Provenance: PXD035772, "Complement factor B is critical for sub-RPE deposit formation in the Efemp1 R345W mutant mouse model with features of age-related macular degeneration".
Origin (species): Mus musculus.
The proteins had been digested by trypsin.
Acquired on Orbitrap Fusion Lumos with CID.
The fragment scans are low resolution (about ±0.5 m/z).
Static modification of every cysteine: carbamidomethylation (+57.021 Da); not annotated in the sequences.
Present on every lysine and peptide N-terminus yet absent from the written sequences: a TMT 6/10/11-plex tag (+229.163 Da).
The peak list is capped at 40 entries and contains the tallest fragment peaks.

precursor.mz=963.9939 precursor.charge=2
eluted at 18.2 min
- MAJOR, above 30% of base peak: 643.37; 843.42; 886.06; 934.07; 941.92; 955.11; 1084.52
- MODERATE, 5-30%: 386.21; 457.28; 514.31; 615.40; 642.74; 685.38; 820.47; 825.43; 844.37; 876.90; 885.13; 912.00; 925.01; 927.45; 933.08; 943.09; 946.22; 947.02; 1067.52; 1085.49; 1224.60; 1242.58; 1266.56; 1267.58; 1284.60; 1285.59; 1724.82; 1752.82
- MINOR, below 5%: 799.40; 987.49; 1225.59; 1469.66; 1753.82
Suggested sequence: GVAGEP[+15.9949]GRDGTP[+15.9949]GGP[+15.9949]GIR
Conf.: favoured, 70%
Other candidates: anything else - outside chance, 30%
Explained peaks:
mz,ion
386.21,b2
457.28,b3
514.31,b4
615.40,a5
642.74,y13^2+
643.37,b5
685.38,y7
820.47,b16^2+
825.43,y9-18
843.42,y9
844.37,y9 iso1
876.90,b17^2+
955.11,precursor-18^2+
1067.52,b9-17
1084.52,b9
1085.49,b9 iso1
1224.60,b11-18
1242.58,b11
1266.56,y13-18
1267.58,y13-17
1284.60,y13
1285.59,y13 iso1
1469.66,b14
1724.82,a17
1752.82,b17
1753.82,b17 iso1